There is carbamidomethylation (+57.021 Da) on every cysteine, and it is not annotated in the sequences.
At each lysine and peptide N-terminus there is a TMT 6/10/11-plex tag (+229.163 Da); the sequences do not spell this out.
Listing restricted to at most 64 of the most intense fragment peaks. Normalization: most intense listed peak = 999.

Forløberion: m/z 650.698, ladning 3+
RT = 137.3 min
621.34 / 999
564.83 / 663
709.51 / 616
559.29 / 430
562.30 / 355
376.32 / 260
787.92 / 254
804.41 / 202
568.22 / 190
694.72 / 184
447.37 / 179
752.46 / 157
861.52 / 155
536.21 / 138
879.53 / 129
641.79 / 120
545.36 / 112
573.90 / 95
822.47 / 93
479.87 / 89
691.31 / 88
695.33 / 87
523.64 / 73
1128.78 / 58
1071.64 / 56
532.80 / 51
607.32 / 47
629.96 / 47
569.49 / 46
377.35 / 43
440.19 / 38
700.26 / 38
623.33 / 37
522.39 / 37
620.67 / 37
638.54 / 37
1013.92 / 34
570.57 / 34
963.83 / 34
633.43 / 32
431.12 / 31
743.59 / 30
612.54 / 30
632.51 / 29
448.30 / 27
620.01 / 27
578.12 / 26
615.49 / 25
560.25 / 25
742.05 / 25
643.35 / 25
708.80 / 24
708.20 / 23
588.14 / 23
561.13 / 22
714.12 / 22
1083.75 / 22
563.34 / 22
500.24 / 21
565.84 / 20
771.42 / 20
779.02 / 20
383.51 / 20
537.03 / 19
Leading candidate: M(ox)AGDALGPLGIFDAK (confidence 99%)
Molecular formula: C82[13C]8H146N18[15N]2O25S | Matched intensity: 65% | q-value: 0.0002 | Protein's organism: Paratrimastix pyriformis | Order taken from the database: M1-A5
Annotation: b11++ 621.34 | b10++ 564.83 | y4 709.51 | y3 562.30 | y1 376.32 | b14++ or y14++ 787.92 | b6 804.41 | b12++ 694.72 | y2 447.37 | b7 861.52 | y6 879.53 | y8++ or y3-NH3 545.36 | y9++ 573.90 | y5 822.47 | b8++ 479.87 | b5 691.31 | b9 1071.64 | y3 13C 563.34

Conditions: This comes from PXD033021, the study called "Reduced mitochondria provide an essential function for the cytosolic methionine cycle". The sample material stems from Paratrimastix pyriformis. The protease here was trypsin. Note that the data were acquired on Orbitrap Fusion with CID fragmentation. Fragments were measured at unit resolution, so match them within 0.5 m/z.